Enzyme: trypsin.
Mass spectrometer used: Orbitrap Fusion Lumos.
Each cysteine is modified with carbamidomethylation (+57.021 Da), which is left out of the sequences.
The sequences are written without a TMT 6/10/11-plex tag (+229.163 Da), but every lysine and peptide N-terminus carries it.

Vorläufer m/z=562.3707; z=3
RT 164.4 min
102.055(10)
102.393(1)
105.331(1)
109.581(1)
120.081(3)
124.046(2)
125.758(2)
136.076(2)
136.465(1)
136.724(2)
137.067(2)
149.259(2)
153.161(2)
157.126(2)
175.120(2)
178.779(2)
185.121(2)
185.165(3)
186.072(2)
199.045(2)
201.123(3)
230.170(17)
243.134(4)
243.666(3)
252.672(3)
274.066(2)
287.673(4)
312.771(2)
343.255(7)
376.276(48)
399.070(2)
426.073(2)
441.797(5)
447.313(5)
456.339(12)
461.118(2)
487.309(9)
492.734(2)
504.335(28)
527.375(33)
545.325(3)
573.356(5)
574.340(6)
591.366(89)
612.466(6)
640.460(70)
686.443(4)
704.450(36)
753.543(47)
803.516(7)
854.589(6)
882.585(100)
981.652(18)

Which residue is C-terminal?
K (lysine).

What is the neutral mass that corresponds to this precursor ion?
By the relation M = (m/z − 1.00728) × 3, M is 1684.090 Da.

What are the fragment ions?
376.276	y1+
504.335	y2+
252.672	y2++
591.366	y3+
704.450	y4+
803.516	y5+
343.255	b1+
456.339	b2+
527.375	b3+
640.460	b4+
753.543	b5+
882.585	b6+
981.652	b7+
487.309	y2-NH3+
573.356	y3-H2O+
574.340	y3-NH3+
287.673	y3-NH3++
686.443	y4-H2O+
612.466	a4+
854.589	a6+
201.123	LS internal
243.134	LE internal
102.055	imm E
230.170	intact tag

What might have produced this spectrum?
LIALLEVLSQK (very strong)

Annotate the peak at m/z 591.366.
m/z 591.366 = y3+; the last 3 residues (SQK), charge 1+.

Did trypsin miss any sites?
None present.

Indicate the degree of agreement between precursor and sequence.
Calculation gives m/z 562.3708, hence an error of -0.1 ppm.